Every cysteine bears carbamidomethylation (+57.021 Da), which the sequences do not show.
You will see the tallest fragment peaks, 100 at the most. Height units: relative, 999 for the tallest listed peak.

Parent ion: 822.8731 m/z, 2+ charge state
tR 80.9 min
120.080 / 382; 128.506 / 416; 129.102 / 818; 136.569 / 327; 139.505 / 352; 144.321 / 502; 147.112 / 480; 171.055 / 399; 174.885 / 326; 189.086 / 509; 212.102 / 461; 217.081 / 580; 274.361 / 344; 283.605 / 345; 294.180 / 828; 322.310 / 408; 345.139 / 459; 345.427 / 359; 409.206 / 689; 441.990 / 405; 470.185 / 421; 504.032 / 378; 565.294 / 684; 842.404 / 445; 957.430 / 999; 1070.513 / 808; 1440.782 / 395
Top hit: SEQTELDNYGVDFK (confidence 0.99)
PTMs: none
Calculated mass: 1643.7315 Da
Precursor error: +0.1 ppm
Intensity explained: 57%
Bond coverage: 9 of 13
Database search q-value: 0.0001
Taxon: Sparus aurata
Fragment matches:
120.080: immonium F
129.102: y1-H2O
147.112: y1
189.086: a2
217.081: b2
294.180: y2
345.139: b3
409.206: y3
565.294: y5
842.404: y7
957.430: y8
1070.513: y9

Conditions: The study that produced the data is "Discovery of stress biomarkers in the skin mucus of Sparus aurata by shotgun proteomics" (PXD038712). Sample origin: Sparus aurata. Digestion of the proteins employed trypsin. The instrument used was Q Exactive.